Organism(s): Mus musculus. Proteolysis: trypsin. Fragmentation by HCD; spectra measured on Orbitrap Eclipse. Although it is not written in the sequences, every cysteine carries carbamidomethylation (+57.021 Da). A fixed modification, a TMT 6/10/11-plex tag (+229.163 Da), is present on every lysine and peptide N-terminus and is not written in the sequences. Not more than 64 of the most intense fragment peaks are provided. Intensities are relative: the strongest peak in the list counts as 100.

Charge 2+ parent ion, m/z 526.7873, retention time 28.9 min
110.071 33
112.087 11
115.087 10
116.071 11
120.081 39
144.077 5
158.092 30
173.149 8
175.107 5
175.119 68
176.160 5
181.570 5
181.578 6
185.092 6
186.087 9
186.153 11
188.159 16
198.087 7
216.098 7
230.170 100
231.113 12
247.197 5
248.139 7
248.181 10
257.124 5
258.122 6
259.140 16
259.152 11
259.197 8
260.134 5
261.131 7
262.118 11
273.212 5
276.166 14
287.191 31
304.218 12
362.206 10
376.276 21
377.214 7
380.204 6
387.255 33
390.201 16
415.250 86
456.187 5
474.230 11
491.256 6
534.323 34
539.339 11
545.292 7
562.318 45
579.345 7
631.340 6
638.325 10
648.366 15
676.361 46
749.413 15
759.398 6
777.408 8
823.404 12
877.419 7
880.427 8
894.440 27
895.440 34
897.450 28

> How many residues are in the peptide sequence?
A total of 7 residues.

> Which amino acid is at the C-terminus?
Arginine, i.e. R.

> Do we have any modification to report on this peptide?
No.

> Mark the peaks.
imm(R-NH3): 112.087
imm(F): 120.081
y1-NH3: 158.092
y1: 175.119
int(NT-H2O): 198.087
int(NT): 216.098
intact tag: 230.170
y2-NH3: 259.140
a1: 259.197
int(FN): 262.118
y2: 276.166
b1: 287.191
y3: 377.214
a2: 387.255
b2: 415.250
y4-NH3: 474.230
y4: 491.256
a3: 534.323
b3-NH3: 545.292
b3: 562.318
y5: 638.325
a4: 648.366
b4: 676.361
a5: 749.413
b5-H2O: 759.398
b5: 777.408

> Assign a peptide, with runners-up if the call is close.
GQFNTTR
Conf.: very strong

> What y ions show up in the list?
y1, y2, y3, y4 and y5.

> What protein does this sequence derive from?
Oxysterol-binding protein-related protein 6 (Osbpl6, Q8BXR9), residues 336 to 342.

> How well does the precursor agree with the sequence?
The error is -1.2 ppm relative to the theoretical m/z of 526.7880.

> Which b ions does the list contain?
b1, b2, b3, b4 and b5.